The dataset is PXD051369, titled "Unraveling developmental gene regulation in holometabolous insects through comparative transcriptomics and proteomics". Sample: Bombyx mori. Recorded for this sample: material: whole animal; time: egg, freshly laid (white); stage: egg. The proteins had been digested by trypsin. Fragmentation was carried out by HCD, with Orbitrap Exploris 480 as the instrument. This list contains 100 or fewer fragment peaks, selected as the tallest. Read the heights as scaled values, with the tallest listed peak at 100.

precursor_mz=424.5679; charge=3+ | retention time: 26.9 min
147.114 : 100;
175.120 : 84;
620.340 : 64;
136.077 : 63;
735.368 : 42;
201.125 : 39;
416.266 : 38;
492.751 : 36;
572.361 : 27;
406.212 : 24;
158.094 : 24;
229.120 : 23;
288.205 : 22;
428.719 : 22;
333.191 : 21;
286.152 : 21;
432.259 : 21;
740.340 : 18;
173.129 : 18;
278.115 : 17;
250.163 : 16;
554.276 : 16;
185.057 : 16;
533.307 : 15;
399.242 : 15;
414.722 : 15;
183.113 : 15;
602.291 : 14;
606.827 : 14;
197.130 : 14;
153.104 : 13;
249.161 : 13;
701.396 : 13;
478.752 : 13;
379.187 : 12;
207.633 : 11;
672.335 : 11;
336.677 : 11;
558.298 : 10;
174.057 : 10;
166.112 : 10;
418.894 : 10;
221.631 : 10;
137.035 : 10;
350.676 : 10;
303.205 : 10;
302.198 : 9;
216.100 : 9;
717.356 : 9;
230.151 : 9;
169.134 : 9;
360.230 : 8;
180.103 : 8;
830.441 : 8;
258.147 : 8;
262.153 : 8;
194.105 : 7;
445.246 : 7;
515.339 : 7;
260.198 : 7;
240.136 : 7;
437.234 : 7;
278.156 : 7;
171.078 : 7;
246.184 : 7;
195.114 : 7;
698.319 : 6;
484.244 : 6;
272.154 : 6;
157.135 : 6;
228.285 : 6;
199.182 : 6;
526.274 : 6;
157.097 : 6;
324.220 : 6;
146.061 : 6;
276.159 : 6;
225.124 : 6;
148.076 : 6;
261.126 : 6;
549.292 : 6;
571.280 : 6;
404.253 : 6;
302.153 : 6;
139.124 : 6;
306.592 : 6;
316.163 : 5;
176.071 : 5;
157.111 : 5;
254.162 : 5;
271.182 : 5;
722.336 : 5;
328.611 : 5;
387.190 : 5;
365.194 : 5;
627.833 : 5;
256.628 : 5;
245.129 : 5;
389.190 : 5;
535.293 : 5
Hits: {"RREEEGVQLR": "99%"}
Molecular formula: C51H90N20O18
Calculated mass: 1270.6742 Da
Bonds covered: 9 of 9
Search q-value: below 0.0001
Protein match: Importin subunit alpha (101739355, A0A8R2HPH5)
What each peak is: b2++ at 157.111 | y1-NH3 at 158.094 | y1 at 175.120 | b3++ at 221.631 | y2-NH3 at 271.182 | b4++ at 286.152 | y2 at 288.205 | b5++ at 350.676 | b6++ at 379.187 | y3-NH3 at 399.242 | y3 at 416.266 | precursor-NH3+++ at 418.894 | b7++ at 428.719 | b8-NH3++ at 484.244 | b8++ at 492.751 | y4 at 515.339 | b9++ at 549.292 | b4-NH3 at 554.276 | y9++ at 558.298 | y5 at 572.361 | y6 at 701.396 | b6-NH3 at 740.340 | y7 at 830.441